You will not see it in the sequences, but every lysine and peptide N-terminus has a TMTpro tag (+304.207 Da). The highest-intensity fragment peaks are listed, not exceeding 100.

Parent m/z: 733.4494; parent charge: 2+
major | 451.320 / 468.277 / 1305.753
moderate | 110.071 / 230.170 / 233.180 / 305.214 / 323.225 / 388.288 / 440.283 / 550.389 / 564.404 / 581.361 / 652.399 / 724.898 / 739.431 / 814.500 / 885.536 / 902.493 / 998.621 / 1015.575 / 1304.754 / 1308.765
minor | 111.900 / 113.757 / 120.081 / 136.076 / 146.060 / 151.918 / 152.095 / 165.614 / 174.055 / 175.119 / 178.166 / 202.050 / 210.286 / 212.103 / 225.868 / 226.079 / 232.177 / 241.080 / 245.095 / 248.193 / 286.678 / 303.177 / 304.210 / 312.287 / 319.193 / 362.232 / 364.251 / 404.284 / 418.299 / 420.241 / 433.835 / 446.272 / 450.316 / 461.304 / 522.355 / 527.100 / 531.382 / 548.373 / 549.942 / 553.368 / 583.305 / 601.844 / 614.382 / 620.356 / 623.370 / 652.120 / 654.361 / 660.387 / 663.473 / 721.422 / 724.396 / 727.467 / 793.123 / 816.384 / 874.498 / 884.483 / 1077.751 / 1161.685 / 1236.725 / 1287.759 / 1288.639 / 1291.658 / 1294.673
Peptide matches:
* YLASYLK (0.99)
Mods: only the fixed ones; Calculated monoisotopic mass: 1464.8837 Da; Precursor error: +0.3 ppm; Explained intensity: 49%; Observed mass: 1464.884 Da
Fragment annotation: 136.076: imm Y, 305.214: intact tag, 440.283: a1, 451.320: y1, 468.277: b1, 553.368: a2, 564.404: y2, 581.361: b2, 652.399: b3, 721.422: b4-H2O, 727.467: y3, 739.431: b4, 814.500: y4, 874.498: a5, 884.483: b5-H2O, 885.536: y5, 902.493: b5, 998.621: y6, 1015.575: b6

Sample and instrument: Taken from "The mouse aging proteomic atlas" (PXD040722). The origin of the sample is Mus musculus. Conditions of this sample: strain: C57BL/6J; genotype: wild type; mixed in run: ages 6, 15, 24 and 30 months. enzyme=trypsin. What were the spectra measured on? Orbitrap Fusion Lumos.